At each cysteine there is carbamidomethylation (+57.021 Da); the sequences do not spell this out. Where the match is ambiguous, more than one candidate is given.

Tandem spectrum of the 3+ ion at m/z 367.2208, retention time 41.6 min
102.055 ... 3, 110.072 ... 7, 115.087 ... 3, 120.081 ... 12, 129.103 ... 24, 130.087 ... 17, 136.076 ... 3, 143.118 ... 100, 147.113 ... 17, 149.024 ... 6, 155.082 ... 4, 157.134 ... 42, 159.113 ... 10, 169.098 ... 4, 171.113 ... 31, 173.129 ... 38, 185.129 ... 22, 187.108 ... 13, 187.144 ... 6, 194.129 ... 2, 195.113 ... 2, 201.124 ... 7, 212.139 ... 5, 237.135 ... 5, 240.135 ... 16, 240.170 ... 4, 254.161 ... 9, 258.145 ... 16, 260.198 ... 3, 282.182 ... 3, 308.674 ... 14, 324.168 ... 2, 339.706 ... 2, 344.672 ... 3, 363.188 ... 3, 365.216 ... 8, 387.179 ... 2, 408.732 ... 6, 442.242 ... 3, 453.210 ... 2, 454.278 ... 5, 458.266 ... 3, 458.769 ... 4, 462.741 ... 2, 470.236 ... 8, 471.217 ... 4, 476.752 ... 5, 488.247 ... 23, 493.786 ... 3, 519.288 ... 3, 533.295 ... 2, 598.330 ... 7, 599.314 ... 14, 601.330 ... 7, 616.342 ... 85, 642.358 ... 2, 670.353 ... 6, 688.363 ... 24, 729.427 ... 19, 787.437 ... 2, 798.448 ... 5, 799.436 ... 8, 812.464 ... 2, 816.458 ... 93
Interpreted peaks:
* 102.055 = Imm-E
* 129.103 = y1-H2O
* 130.087 = y1-NH3
* 143.118 = int AV-CO
* 147.113 = y1
* 157.134 = a2
* 159.113 = int VS-CO
* 169.098 = int VS-H2O
* 171.113 = int AV
* 173.129 = int SL-CO
* 185.129 = b2
* 187.108 = int VS
* 201.124 = int SL
* 254.161 = int PR
* 258.145 = y2-H2O
* 308.674 = y5^2+
* 363.188 = y3
* 365.216 = y6^2+
* 408.732 = y7^2+
* 454.278 = int SLPR
* 458.266 = y8^2+
* 470.236 = int PRSE
* 493.786 = y9^2+
* 519.288 = y4
* 598.330 = y5-H2O
* 599.314 = y5-NH3
* 616.342 = y5
* 729.427 = y6
* 798.448 = y7-H2O
* 799.436 = y7-NH3
* 816.458 = y7
Possible peptides:
1. IAVSLPRSEK (prob. 99%)
Modified residues: none; Elemental formula: C48H86N14O15; Calculated monoisotopic mass: 1098.6397 Da; Error: +0.8 ppm; Explained intensity: 78%; Bonds covered: 8 of 9; From protein: Small G protein signaling modulator 3 (Sgsm3, Q8VCZ6); Protein positions: 97-106; Protein's organism: Mus musculus; Neutral mass: 1098.641 Da; Order not fixed by the main ion series: S8-E9

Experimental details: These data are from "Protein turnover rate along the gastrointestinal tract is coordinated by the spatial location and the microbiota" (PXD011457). Organism: Mus musculus. For digestion, trypsin was used. Acquired with HCD fragmentation.